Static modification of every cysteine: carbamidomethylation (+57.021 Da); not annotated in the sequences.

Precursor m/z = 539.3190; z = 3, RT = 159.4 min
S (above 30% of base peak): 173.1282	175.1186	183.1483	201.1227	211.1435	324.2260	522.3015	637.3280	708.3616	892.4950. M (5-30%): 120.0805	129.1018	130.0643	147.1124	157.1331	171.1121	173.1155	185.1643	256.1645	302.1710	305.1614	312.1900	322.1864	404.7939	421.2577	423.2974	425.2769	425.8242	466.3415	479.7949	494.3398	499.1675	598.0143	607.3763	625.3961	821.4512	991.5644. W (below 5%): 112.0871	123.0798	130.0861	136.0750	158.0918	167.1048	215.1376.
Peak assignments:
* 175.12 = y1
* 322.19 = y2
* 421.26 = y3
* 522.30 = y4
* 637.33 = y5
* 708.36 = y6
* 821.45 = y7
* 892.50 = y8
* 991.56 = y9
* 201.12 = b2
* 302.17 = b3
* 625.40 = b6
* 158.09 = y1-17
* 305.16 = y2-17
* 607.38 = b6-18
* 173.13 = a2
* 171.11 = VA internal
* 183.15 = PL-28 internal
* 211.14 = PL internal
* 215.14 = LT internal
* 256.16 = ALA internal
* 312.19 = LTP internal
* 324.23 = PLL internal
* 423.30 = PLLV internal
* 425.28 = LTPL internal
* 112.09 = R-17 immonium
* 120.08 = F immonium
Possible identities:
* SLTPLLVALADTVFR | 99%
Mods: none; Molecular formula: C75H126N18O21; Theoretical neutral mass: 1614.9345 Da; Precursor mass error: +0.4 ppm; Organism: Glycine max

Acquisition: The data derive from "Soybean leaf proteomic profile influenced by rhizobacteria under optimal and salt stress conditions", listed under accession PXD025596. Organism(s): Glycine max. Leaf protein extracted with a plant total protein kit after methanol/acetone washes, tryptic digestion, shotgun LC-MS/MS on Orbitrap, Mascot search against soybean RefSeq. Sample details: material: leaf; setting: growth chamber, vermiculite; time: 28 days after planting. Digested with trypsin. Mass spectrometer used: Q Exactive HF.